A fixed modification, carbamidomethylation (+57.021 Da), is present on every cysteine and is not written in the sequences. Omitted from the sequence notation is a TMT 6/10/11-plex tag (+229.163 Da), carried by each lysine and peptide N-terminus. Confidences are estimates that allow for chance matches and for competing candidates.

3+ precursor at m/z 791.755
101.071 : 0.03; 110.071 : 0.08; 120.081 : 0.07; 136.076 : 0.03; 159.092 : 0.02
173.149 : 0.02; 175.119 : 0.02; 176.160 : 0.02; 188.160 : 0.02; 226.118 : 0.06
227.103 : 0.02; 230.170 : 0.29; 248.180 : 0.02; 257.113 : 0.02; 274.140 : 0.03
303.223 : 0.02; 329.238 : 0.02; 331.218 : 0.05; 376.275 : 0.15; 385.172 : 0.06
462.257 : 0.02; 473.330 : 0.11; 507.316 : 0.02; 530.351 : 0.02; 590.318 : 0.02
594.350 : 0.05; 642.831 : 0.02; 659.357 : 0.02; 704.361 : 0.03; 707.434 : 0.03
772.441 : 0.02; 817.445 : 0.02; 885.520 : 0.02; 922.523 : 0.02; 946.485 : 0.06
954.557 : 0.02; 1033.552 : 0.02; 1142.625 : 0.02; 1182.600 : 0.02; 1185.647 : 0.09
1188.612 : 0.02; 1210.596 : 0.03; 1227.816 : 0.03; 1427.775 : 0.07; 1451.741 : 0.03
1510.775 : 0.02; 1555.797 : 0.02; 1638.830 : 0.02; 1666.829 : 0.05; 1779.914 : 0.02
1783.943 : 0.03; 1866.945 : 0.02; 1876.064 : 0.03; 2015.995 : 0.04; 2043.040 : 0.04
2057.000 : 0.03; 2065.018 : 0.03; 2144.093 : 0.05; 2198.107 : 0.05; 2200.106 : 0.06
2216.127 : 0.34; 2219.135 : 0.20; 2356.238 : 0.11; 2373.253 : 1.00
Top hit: TMQNLEIELQSQLSMK with a sodium ion in place of a proton (+21.982 Da); the site is not settled (prob. 90%)
Observed mass: 2372.243 Da
Peak labels: immonium Q at 101.071, cleaved tag at 230.170, a1 at 303.223, b1 at 331.218, y1 at 376.275, b2 at 462.257, y2 at 507.316, b3 at 590.318, y3 at 594.350, b4 at 704.361, y4 at 707.434, b5 at 817.445, y6 at 922.523, b6 at 946.485, y7-NH3 at 1033.552, a8 at 1182.600, b8 at 1210.596, y10 at 1427.775, b10 at 1451.741, a12 at 1638.830, b12 at 1666.829, b13 at 1779.914, y13 at 1783.943, b14 at 1866.945, y15 at 2043.040, parent at 2373.253

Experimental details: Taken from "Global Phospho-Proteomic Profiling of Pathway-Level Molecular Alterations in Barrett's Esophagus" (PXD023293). The sample is from Homo sapiens. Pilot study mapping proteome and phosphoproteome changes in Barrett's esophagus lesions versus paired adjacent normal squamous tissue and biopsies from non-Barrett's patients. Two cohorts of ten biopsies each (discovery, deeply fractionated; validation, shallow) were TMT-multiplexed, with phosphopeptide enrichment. The sample: material: esophageal biopsy; multiplexed: Barrett's esophagus, paired adjacent normal and non-Barrett's control biopsies. Cleavage enzyme: trypsin. These spectra were measured on Q Exactive HF-X. Fragment peaks have been charge-reduced to 1+ wherever their charge could be determined.